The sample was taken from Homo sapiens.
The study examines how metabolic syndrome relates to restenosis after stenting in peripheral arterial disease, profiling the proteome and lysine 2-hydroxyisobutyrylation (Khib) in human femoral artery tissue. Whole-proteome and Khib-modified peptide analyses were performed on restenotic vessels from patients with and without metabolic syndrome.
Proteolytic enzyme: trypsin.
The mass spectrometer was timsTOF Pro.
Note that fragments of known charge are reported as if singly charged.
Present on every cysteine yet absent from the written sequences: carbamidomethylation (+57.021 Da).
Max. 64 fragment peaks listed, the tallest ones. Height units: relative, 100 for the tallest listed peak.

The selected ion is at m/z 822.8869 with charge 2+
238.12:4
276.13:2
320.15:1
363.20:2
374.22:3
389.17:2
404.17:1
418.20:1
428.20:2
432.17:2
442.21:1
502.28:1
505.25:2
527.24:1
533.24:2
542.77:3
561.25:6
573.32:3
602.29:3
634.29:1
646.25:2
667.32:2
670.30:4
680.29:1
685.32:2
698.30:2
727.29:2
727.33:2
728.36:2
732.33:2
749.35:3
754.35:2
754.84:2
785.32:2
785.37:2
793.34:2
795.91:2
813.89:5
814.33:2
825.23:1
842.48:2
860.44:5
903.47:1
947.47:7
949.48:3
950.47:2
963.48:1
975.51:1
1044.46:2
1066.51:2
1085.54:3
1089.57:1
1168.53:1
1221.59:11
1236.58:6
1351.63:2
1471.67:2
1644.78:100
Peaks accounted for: precursor at 1644.78 | y10 at 1221.59 | y8 at 947.47 | b4 at 561.25 | y7 at 860.44 | precursor-H2O++ at 813.89 | y10-H2O++ at 602.29 | y3 at 374.22 | y12++ at 749.35 | y9++ at 542.77 | y9-H2O at 1066.51 | b5 at 698.30 | b6 at 785.32 | b12-NH3++ at 727.33 | internal-EHH at 404.17 | y4 at 502.28 | b5-H2O at 680.29
Best match: FFEHHSTWAQAQR [firm]
Calculated mass: 1643.7593 Da | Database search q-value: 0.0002